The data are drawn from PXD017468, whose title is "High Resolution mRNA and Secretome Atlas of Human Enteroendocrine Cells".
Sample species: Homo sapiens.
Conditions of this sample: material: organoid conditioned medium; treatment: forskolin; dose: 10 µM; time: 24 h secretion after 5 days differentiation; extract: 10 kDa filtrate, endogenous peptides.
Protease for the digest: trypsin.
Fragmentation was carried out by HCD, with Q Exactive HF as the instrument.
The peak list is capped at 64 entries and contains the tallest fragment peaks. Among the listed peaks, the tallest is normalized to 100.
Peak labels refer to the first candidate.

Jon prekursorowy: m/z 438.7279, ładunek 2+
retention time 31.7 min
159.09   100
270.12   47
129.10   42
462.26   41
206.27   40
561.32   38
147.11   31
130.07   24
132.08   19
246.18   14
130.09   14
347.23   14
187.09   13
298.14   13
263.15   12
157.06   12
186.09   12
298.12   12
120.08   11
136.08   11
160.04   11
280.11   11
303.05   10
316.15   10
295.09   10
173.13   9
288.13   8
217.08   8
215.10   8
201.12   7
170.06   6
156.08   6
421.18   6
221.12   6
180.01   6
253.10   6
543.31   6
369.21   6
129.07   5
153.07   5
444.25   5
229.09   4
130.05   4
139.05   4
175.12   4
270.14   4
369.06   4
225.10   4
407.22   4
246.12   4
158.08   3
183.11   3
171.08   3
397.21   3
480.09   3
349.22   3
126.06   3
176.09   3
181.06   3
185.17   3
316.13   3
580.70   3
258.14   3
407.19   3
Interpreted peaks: {"147.11": "y1 +K", "246.18": "y2 +V", "347.23": "y3 +T", "462.26": "y4 +D", "561.32": "y5 +V", "316.13": "b2 +EW", "129.10": "y1-H2O", "130.09": "y1-NH3", "444.25": "y4-H2O", "543.31": "y5-H2O", "298.12": "b2-H2O", "288.13": "a2", "298.14": "internal VDT-H2O", "316.15": "internal VDT", "159.09": "W immonium"}
Assignment: EWVDTVK 0.99
Modified residues: none
Precursor mass error: +2.7 ppm
Explained intensity: 47%
Bonds covered: 5 of 6
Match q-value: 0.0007
Protein match: Small ribosomal subunit protein eS19 (RPS19, P39019)
Protein positions: 32-38
Residues whose order the peaks leave open: E1-W2